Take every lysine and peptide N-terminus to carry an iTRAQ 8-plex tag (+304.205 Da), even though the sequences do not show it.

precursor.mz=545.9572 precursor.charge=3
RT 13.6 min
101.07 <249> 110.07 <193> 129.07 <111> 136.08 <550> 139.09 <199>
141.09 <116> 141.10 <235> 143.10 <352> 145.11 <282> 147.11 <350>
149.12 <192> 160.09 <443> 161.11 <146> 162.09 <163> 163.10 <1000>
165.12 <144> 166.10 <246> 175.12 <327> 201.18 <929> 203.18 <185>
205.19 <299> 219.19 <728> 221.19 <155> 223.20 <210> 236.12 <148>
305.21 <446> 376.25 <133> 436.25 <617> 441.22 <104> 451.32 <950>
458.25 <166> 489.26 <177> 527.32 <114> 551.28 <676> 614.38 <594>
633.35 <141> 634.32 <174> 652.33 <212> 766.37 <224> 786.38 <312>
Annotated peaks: 451.32 -> y1, 614.38 -> y2, 436.25 -> b1, 551.28 -> b2, 652.33 -> b3, 766.37 -> b4, 634.32 -> b3-H2O, 101.07 -> immonium Q, 136.08 -> immonium Y, 305.21 -> whole tag
Leading candidate: MDTNQQYK, confident, 99%
PTMs: only the fixed ones | Molecular formula: C56[13C]14H114N18[15N]2O22S | Calculated mass: 1634.8548 Da | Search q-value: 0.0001 | Taxon: Acanthochromis polyacanthus | Order not fixed by the main ion series: none

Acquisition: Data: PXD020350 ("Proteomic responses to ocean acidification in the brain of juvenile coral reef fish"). Species: Acanthochromis polyacanthus. The sample: material: whole brain; time: juvenile, 5 weeks old; extract: protein, tryptic peptides, SCX fractionated; mixed channels: control and elevated CO2 (short-term, long-term, inter-generational) for sensitive and tolerant parental phenotypes. Digestion was done with trypsin. The peptides were measured on Q Exactive HF.